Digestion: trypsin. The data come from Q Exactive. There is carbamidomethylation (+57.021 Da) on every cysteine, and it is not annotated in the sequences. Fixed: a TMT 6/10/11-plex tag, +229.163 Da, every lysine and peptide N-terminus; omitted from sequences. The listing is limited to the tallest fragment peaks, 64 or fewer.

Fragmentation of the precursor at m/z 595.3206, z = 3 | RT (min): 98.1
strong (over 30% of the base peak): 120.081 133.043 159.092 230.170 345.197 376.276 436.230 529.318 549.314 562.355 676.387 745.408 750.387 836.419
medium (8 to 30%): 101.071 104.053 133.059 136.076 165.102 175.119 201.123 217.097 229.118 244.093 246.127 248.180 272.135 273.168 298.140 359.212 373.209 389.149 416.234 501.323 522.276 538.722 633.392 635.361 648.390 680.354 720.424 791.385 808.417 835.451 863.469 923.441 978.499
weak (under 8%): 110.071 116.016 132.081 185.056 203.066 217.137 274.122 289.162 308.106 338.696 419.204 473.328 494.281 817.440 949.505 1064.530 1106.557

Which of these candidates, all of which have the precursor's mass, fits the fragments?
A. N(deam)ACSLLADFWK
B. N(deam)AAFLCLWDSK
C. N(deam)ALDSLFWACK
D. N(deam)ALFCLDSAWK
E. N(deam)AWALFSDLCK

D

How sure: very strong
Fragment matches: imm F 120.081; imm C(cam) 133.043; imm W 159.092; internal DS-H2O 185.056; internal LD-CO 201.123; internal DS 203.066; internal LD 229.118; cleaved tag 230.170; internal CL-CO 246.127; y2-NH3^2+ 273.168; internal CL 274.122; internal FC 308.106; b1 345.197; y1 376.276; internal CLD 389.149; b2 416.234; a3 501.323; b3 529.318; y2 562.355; y3 633.392; a4 648.390; b4 676.387; y4 720.424; a5 808.417; y5-H2O 817.440; y5 835.451; b5 836.419; b6 949.505; b7 1064.530